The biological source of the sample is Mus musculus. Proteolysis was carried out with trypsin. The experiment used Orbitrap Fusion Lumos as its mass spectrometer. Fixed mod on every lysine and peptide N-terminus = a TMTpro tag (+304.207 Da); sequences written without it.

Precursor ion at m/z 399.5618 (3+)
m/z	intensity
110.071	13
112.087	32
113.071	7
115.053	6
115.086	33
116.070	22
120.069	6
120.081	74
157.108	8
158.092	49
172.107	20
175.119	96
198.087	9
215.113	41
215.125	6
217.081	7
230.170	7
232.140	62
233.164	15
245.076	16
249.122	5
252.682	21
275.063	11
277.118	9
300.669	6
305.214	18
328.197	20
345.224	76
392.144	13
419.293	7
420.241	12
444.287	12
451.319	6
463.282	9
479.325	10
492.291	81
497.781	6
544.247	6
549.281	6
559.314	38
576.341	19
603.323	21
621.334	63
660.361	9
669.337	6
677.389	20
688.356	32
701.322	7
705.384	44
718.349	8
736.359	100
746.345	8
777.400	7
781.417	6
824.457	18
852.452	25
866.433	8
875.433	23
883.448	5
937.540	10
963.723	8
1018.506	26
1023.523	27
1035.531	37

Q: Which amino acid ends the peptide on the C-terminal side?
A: Arginine, i.e. R.

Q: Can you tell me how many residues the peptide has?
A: Residues: 7.

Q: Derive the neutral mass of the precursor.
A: The m/z less the proton mass (1.00728), all multiplied by 3, is 1195.664 Da.

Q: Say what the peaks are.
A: 175.119 = y1, 232.140 = y2, 345.224 = y3, 492.291 = y4, 621.334 = y5, 736.359 = y6, 576.341 = b2, 705.384 = b3, 852.452 = b4, 157.108 = y1-H2O, 158.092 = y1-NH3, 215.113 = y2-NH3, 328.197 = y3-NH3, 603.323 = y5-H2O, 718.349 = y6-H2O, 559.314 = b2-NH3, 688.356 = b3-NH3, 677.389 = a3, 824.457 = a4, 217.081 = int. DE-CO, 245.076 = int. DE, 249.122 = int. EF-CO, 277.118 = int. EF, 392.144 = int. DEF, 112.087 = immonium R-NH3, 120.081 = immonium F, 305.214 = tag ion

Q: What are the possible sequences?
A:
1) RDEFLGR (very strong)

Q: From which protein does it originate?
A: Mitochondrial disaggregase (Clpb, Q60649), residues 525 to 531.

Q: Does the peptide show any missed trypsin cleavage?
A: Missed after R1; count 1.